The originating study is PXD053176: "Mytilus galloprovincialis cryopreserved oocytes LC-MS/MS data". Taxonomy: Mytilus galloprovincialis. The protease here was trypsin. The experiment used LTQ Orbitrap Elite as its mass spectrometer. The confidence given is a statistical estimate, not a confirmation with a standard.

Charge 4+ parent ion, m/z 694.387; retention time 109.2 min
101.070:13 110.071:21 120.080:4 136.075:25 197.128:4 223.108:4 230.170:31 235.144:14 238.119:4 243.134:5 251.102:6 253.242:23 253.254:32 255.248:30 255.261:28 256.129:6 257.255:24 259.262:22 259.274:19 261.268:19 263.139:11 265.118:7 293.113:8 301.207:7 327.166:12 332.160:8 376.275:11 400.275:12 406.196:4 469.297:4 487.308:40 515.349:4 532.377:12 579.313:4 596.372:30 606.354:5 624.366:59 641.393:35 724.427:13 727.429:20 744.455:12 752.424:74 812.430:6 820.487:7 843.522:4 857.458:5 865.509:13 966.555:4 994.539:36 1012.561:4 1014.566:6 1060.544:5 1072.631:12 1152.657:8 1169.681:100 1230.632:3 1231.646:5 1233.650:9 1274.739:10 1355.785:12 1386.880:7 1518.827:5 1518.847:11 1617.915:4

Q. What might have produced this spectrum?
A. [TMT6plex]-AVSHQLEYVYSVPSAAVPN[Deamidated]RK[TMT6plex] (95%)

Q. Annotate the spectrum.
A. 101.070 [imm Q], 110.071 [imm H], 136.075 [imm Y], 197.128 [internal-VP], 223.108 [internal-YS-CO], 230.170 [tag ion], 235.144 [internal-YV-CO], 238.119 [internal-PSA-H2O], 243.134 [internal-LE], 251.102 [internal-YS], 256.129 [internal-PSA], 263.139 [internal-YV], 265.118 [internal-EY-CO], 293.113 [internal-EY], 301.207 [b1+], 327.166 [internal-PSAA], 376.275 [y1+], 400.275 [b2+], 406.196 [internal-LEY], 469.297 [b3-H2O+], 487.308 [b3+], 515.349 [y2-NH3+], 532.377 [y2+], 579.313 [b8++], 596.372 [a4+], 606.354 [b4-H2O+], 624.366 [b4+], 724.427 [a5+], 727.429 [y4-NH3+], 744.455 [y4+], 752.424 [b5+], 843.522 [y5+], 865.509 [b6+], 1072.631 [y8+], 1152.657 [y9-NH3+], 1169.681 [y9+], 1355.785 [y11+], 1518.847 [y12+], 1617.915 [y13+]